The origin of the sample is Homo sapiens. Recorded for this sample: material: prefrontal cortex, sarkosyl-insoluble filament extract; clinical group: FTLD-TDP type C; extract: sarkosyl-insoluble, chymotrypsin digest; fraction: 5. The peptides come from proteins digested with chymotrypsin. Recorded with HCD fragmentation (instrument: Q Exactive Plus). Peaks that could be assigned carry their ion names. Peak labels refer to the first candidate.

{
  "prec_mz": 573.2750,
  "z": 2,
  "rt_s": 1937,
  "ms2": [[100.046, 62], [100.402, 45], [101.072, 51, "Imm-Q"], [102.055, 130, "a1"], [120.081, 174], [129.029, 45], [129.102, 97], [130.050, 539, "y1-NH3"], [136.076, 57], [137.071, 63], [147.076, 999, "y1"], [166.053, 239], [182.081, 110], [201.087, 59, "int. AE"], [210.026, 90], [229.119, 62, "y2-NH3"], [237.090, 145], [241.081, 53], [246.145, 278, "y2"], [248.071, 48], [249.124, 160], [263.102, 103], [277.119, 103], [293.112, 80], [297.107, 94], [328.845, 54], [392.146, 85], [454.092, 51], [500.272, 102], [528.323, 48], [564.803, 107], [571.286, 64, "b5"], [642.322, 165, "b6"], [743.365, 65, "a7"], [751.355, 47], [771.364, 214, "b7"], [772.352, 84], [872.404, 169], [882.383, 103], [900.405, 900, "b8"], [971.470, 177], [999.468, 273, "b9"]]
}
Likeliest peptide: ERDGLAEEVQ
Probability correct: 95%
Modifications: none
Chemical formula: C46H76N14O20
Monoisotopic mass: 1144.5360 Da
Intensity explained: 58%
Backbone bonds with an ion: 5 of 9
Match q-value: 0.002
Observed mass: 1144.535 Da
Order not fixed by the main ion series: E1-L5